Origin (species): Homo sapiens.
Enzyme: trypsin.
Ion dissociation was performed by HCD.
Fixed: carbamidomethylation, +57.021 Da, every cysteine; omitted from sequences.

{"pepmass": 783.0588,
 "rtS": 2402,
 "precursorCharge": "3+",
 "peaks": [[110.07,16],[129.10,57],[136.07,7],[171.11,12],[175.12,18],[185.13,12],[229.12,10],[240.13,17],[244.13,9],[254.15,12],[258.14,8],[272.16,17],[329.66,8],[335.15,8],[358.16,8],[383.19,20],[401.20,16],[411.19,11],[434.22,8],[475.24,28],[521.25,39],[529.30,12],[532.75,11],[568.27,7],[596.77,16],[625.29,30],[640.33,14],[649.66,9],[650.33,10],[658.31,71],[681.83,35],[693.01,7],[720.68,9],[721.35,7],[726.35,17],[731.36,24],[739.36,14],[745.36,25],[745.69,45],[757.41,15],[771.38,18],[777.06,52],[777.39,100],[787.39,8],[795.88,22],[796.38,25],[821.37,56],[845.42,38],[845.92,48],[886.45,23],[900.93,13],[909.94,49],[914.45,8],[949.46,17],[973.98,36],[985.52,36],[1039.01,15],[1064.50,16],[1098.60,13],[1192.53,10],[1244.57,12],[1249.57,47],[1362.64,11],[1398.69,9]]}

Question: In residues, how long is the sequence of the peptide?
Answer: Residue count: 21.

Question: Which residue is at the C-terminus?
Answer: Arginine, R.

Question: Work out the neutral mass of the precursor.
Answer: 2346.155 Da, obtained as 3 × (m/z − 1.00728).

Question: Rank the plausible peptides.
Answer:
* LGTEKEVEVIGGADKYHSVCR (99%)

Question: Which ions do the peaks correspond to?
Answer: imm. H at 110.07; imm. Y at 136.07; b2 at 171.11; y1 at 175.12; int EV at 229.12; int EK-H2O at 240.13; int DK at 244.13; b3-H2O at 254.15; int EK at 258.14; b3 at 272.16; y5^2 at 329.66; y2 at 335.15; int EVE at 358.16; b4-H2O at 383.19; b4 at 401.20; y6^2 at 411.19; y3 at 434.22; y7^2 at 475.24; y4 at 521.25; b5 at 529.30; y8^2 at 532.75; y9^2 at 568.27; y10^2 at 596.77; y11^2 at 625.29; b6-H2O at 640.33; y5 at 658.31; y12^2 at 681.83; y19^3 at 726.35; y13^2 at 731.36; y20^3 at 745.36; y20^3 isotope at 745.69; b7 at 757.41; prec-H2O^3 at 777.06; prec-NH3^3 at 777.39; y14^2 at 795.88; y14^2 isotope at 796.38; y6 at 821.37; y15^2 at 845.42; y15^2 isotope at 845.92; b8 at 886.45; y16-H2O^2 at 900.93; y16^2 at 909.94; y7 at 949.46; y17^2 at 973.98; b9 at 985.52; y8 at 1064.50; b10 at 1098.60; y10 at 1192.53; y11 at 1249.57; y12 at 1362.64; b14 at 1398.69